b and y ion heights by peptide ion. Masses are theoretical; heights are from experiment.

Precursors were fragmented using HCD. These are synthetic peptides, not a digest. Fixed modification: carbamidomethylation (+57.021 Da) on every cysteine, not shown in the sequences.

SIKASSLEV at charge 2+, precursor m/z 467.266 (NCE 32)
118.09 100 y1
201.12 17 b2
247.13 9 y2
329.22 5 b3
400.26 20 b4
487.29 71 b5
574.32 40 b6
687.40 41 b7
733.41 26 y7
816.45 16 b8

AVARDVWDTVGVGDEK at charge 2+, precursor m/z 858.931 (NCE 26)
276.16 100 y2
448.20 67 y4
604.29 100 y6
804.41 100 y8
913.45 100 b8
1113.57 67 b10
1269.66 67 b12
1441.71 67 b14

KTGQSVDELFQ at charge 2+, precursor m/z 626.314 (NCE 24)
147.08 100 y1
230.15 1 b2
294.14 74 y2
407.23 5 y3
415.23 4 b4
423.20 3 b8 2+
479.75 8 b9 2+
502.26 2 b5
536.27 2 y4
553.28 7 b10 2+
601.33 10 b6
651.30 3 y5
716.36 5 b7
837.40 2 y7
845.40 15 b8
958.48 72 b9
1105.55 74 b10

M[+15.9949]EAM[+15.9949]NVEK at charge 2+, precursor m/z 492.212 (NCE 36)
147.11 100 y1
276.16 63 y2
277.09 29 b2
348.12 24 b3
375.22 25 y3
489.27 27 y4
495.16 13 b4
609.20 13 b5
636.30 22 y5
707.34 40 y6
836.38 16 y7

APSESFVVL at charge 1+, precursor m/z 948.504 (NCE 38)
169.10 100 b2
231.17 19 y2
256.13 81 b3
385.17 82 b4
472.20 63 b5
718.34 20 b7

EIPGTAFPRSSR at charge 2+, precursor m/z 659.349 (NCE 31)
175.12 5 y1
243.13 3 b2
349.18 2 y3
410.72 1 y7 2+
538.29 100 y10 2+
594.83 18 y11 2+
602.34 2 y5
749.41 1 y6
820.44 1 y7
978.51 2 y9
1075.56 7 y10
1143.58 1 b11

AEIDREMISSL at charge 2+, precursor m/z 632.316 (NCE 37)
132.10 48 y1
201.09 27 b2
219.13 65 y2
306.17 8 y3
314.17 2 b3
357.67 2 b6 2+
423.19 2 b7 2+
429.20 3 b4
585.30 13 b5
714.34 44 b6
835.43 6 y7
845.38 100 b7
950.46 15 y8
958.47 34 b8
1045.50 22 b9
1063.55 24 y9
1132.53 8 b10

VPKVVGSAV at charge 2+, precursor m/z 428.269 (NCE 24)
118.09 36 y1
189.12 19 y2
197.13 6 b2
276.16 1 y3
325.22 3 b3
333.18 4 y4
334.21 3 b7 2+
369.73 20 b8 2+
378.73 100 y8 2+
424.29 7 b4
432.25 3 y5
523.36 9 b5
531.31 2 y6
580.38 4 b6
659.41 21 y7
667.41 24 b7
738.45 63 b8
756.46 61 y8

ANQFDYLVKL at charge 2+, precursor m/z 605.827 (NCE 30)
132.10 5 y1
186.09 30 b2
260.20 100 y2
314.15 22 b3
359.27 26 y3
461.21 5 b4
472.35 15 y4
513.29 5 y8 2+
570.31 3 y9 2+
576.24 2 b5
635.41 17 y5
739.30 3 b6
750.44 32 y6
852.39 7 b7
897.51 47 y7
951.46 5 b8
1025.57 26 y8

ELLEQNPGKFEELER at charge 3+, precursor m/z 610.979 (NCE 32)
175.12 20 y1
243.13 61 b2
304.16 7 y2
356.22 3 b3
411.70 1 y6 2+
417.25 17 y3
475.75 9 y7 2+
504.26 11 y8 2+
546.29 28 y4
552.79 100 y9 2+
609.81 33 y10 2+
673.84 25 y11 2+
675.33 26 y5
738.36 57 y12 2+
794.90 68 y13 2+
822.40 51 y6
824.41 2 b7
851.44 3 y14 2+
950.49 8 y7
1007.52 13 y8
1009.53 1 b9
1104.57 46 y9
1218.61 8 y10
1346.67 1 y11

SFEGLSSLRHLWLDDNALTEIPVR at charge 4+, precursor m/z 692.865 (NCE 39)
175.12 43 y1
186.12 8 y3 2+
235.11 29 b2
274.19 5 y2
364.15 7 b3
371.24 76 y3
421.17 10 b4
484.32 66 y4
557.79 10 b10 2+
613.37 44 y5
707.37 11 b12 2+
714.41 100 y6
763.91 9 b13 2+
821.42 10 b14 2+
827.50 12 y7
832.42 2 b22 3+
878.94 16 b15 2+
935.96 19 b16 2+
971.48 7 b17 2+
977.51 12 b9
1114.56 9 b10
1227.65 14 b11
1413.73 5 b12

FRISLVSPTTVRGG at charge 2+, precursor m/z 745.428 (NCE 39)
133.06 17 y2
289.16 21 y3
304.18 76 b2
388.23 21 y4
402.24 7 b7 2+
417.26 10 b3
489.28 10 y5
504.29 34 b4
617.38 31 b5
671.89 14 y13 2+
679.40 28 b12 2+
687.38 66 y7
716.45 66 b6
774.41 100 y8
803.48 86 b7
873.48 69 y9
986.56 41 y10
1001.58 14 b9
1073.59 72 y11
1102.63 17 b10
1186.68 62 y12